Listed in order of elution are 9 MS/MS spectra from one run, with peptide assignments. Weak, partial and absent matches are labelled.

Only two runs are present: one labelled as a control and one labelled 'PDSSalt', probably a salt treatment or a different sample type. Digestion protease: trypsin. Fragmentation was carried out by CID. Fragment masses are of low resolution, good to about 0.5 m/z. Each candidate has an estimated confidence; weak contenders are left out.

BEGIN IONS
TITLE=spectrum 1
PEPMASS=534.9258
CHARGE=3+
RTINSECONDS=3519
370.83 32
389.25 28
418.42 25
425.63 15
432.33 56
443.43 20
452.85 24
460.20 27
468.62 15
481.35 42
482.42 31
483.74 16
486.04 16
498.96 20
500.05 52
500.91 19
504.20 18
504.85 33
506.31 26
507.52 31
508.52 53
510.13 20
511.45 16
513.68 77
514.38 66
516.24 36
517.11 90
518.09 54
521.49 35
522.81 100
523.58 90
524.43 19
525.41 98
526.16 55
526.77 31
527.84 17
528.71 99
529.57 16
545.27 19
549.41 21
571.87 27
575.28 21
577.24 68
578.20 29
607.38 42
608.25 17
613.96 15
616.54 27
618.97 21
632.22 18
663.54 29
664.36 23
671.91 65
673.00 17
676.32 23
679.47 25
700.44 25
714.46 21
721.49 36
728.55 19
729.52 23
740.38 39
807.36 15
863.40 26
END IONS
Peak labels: 389.25: y3; 460.20: y4; 575.28: y5; 676.32: y6; 807.36: y7; 486.04: y8 2+; 616.54: y10 2+; 632.22: b6; 514.38: b9 2+; 571.87: b10 2+; 607.38: b11 2+; 714.46: b13 2+; 528.71: p-H2O 3+
Proposed peptide: AAVENFYMTDAITR selected as M+1 (prob. 99%)

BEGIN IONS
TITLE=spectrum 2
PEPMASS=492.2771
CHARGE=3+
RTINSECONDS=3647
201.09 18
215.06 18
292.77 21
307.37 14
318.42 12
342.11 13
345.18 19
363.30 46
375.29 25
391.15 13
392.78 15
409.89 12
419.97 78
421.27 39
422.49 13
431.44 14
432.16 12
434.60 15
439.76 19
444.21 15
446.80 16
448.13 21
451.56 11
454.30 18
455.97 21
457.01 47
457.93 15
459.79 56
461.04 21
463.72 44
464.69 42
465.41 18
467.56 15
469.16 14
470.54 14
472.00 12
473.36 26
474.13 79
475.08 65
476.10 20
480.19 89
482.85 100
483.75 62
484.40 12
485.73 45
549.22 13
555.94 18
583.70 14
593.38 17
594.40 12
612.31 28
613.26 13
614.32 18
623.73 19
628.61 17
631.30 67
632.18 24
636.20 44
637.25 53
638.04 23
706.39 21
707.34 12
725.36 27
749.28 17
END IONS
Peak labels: 549.22: y5; 636.20: y6; 749.28: y7; 375.29: y7 2+; 637.25: y12 2+; 201.09: b2; 612.31: b6; 725.36: b7; 363.30: b7 2+; 419.97: b8 2+; 463.72: b9 2+; 613.26: b6 13C
Proposed peptide: TVLQGILLSSEGEK selected as M+1 (prob. 75%); else something else (prob. 25%)

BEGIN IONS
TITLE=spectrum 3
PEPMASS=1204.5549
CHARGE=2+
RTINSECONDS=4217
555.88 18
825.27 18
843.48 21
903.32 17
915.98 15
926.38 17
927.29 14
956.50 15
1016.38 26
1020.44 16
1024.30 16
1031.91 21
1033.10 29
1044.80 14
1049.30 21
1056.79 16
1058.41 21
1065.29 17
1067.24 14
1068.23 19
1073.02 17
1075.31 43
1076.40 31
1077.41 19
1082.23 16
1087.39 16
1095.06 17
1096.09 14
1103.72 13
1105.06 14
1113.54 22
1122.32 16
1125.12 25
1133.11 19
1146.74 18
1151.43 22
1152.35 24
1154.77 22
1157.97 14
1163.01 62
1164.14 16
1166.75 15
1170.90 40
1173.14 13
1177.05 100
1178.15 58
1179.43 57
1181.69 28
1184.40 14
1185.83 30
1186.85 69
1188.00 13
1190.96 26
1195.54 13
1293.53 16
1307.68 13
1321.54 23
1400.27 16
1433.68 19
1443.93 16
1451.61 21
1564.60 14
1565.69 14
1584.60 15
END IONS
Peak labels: 1075.31: y10; 1321.54: y12; 1031.91: y18 2+; 843.48: b8; 956.50: b9; 1058.41: y10-NH3; 825.27: b8-H2O; 1564.60: b15-H2O; 1076.40: y10 13C; 1565.69: b15-H2O 13C
Proposed peptide: SAGQLEQEIEDMGGHLNAYTSR selected as M+2 (prob. 60%); else something else (prob. 40%)

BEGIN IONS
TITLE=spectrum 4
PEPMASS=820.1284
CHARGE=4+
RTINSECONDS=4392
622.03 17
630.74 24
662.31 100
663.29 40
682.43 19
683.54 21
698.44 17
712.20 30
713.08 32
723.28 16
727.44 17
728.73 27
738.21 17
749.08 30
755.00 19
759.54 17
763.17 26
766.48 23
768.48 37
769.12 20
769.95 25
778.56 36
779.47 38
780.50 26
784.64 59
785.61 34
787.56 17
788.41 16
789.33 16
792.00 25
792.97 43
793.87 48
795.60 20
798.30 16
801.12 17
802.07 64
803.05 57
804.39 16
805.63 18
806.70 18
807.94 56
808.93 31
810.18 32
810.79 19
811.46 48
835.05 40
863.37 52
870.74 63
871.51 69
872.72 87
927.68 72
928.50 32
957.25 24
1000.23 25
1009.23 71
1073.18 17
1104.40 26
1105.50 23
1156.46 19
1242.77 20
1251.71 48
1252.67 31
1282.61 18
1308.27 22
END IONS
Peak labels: 662.31: y6; 792.00: y14 2+; 870.74: y16 2+; 927.68: y17 2+; 1009.23: y18 2+; 630.74: b10 2+; 712.20: b11 2+; 769.12: b12 2+; 1073.18: b18 2+; 1251.71: b21 2+; 1308.27: b22 2+; 872.72: b22 3+; 727.44: y13 2+ or a6; 663.29: y6 13C
Proposed peptide: EHPEYVENDFYITGESYAGHYIPAFATR selected as M+1 (prob. 90%)

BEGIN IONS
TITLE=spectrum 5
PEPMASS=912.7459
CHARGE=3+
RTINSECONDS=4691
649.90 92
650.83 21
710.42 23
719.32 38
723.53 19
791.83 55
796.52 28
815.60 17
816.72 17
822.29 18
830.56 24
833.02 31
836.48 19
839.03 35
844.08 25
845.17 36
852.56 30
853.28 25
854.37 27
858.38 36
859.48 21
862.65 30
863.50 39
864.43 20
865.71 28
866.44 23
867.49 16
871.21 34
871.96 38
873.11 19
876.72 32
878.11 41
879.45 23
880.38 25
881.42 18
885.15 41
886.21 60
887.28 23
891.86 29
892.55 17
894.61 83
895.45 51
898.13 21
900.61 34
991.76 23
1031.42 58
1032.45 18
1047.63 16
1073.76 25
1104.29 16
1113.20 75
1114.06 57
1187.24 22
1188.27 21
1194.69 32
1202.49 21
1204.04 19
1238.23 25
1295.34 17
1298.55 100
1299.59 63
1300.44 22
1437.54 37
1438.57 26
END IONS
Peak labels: 845.17: y6; 1031.42: y8; 1298.55: y11; 649.90: y11 2+; 723.53: y12 2+; 1113.20: y19 2+; 1194.69: y20 2+; 1238.23: y21 2+; 858.38: y22 3+; 1437.54: b12; 719.32: b12 2+; 796.52: b14 2+; 853.28: b15 2+; 1295.34: b22 2+; 710.42: b12-H2O 2+ or y18 3+; 1032.45: y8 13C; 1299.59: y11 13C; 1438.57: b12 13C
Proposed peptide: YPSYPQSHGWSFPGIGEFIC[Carbamidomethyl]YDK selected as M+1 (prob. 99%)

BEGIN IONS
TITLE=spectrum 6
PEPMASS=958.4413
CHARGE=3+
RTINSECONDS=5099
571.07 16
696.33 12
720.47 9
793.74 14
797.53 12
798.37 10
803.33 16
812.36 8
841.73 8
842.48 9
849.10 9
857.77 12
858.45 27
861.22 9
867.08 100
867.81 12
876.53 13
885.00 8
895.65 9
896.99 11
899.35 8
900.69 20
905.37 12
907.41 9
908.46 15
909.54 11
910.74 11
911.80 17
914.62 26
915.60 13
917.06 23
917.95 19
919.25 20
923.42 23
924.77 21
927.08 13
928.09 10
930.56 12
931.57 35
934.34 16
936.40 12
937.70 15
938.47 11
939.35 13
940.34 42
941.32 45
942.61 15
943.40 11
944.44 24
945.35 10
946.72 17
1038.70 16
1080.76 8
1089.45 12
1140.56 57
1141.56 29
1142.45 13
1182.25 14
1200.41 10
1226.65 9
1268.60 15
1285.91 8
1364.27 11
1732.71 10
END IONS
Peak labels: 696.33: y6; 797.53: y7; 944.44: y8; 1140.56: y10; 571.07: y10 2+; 1268.60: y11; 803.33: b13 2+; 1732.71: b14; 867.08: b14 2+; 1038.70: b17 2+; 1089.45: b18 2+; 1182.25: b20 2+; 945.35: y8 13C; 1141.56: y10 13C
Proposed peptide: DRFPFSEFFSDTQQPVFTGESFEK selected as M+1 (prob. 90%)

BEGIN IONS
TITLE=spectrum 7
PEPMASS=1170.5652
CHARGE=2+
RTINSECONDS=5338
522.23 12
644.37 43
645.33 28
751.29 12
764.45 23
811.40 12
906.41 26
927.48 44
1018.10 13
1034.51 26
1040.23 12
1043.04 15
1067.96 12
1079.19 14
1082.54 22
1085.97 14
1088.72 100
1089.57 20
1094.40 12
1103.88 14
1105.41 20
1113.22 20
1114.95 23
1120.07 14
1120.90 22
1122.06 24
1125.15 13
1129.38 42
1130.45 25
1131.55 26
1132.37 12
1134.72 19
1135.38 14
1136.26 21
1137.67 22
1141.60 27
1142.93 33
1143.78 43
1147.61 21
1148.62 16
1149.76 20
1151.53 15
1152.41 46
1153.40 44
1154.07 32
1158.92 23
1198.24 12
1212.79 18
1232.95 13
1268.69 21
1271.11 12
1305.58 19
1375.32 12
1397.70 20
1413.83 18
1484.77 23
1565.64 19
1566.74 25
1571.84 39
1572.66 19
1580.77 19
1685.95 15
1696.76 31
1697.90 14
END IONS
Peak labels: 644.37: y6; 906.41: y8; 1034.51: y9; 1147.61: y10; 1565.64: y13; 1134.72: y19 2+; 1305.58: b11; 1580.77: b13; 1148.62: y10 13C
Proposed peptide: ASFLQNLC[Carbamidomethyl]EELQFDPELASK selected as M+1 (prob. 75%); else something else (prob. 25%)

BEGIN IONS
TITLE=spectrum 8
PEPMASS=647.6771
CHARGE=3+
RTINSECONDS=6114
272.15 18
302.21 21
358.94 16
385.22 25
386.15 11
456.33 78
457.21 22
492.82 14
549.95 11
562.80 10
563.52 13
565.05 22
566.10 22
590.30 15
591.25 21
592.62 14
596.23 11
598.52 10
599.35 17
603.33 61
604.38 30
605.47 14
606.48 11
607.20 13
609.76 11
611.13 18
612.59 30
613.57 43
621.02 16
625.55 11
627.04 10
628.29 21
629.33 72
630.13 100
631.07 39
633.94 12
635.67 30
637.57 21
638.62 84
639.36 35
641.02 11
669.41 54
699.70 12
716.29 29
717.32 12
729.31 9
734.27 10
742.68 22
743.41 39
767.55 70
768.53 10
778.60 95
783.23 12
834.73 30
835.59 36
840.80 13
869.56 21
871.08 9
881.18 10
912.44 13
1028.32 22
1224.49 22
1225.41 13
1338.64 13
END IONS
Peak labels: 272.15: y2; 385.22: y3; 456.33: y4; 603.33: y5; 302.21: y5 2+; 912.44: y8; 767.55: y13 2+; 840.80: y14 2+; 869.56: y15 2+; 734.27: b7; 881.18: b8; 1028.32: b9; 563.52: b10 2+; 1224.49: b11; 669.41: b12 2+; 742.68: b13 2+; 778.60: b14 2+; 834.73: b15 2+; 716.29: y6 or b7-H2O; 457.21: y4 13C; 604.38: y5 13C; 1225.41: b11 13C
Proposed peptide: AMGFPTEFFPVLFAIPR selected as M+1 (prob. 99%)

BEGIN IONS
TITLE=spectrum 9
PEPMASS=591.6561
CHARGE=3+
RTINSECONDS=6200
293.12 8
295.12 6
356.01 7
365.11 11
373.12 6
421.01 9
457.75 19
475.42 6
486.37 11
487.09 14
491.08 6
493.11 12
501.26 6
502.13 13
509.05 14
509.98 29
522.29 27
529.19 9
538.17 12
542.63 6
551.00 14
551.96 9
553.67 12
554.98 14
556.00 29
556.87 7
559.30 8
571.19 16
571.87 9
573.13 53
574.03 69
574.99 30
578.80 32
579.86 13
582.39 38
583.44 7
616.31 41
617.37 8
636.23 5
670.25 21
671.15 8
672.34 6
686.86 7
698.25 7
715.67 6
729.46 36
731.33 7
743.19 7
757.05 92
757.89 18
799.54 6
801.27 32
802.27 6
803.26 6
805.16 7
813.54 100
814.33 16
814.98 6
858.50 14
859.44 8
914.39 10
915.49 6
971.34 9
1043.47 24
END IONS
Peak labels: 373.12: y3; 501.26: y4; 616.31: y5; 729.46: y6; 858.50: y7; 486.37: y8 2+; 670.25: b6; 801.27: b7; 914.39: b8; 457.75: b8 2+; 1043.47: b9; 522.29: b9 2+; 578.80: b10 2+; 636.23: b11 2+; 757.05: b13 2+; 813.54: b14 2+; 617.37: y5 13C; 671.15: b6 13C; 802.27: b7 13C; 859.44: y7 13C; 915.49: b8 13C
Proposed peptide: LDLQEAMLELDQILK selected as M+1 (prob. 99%)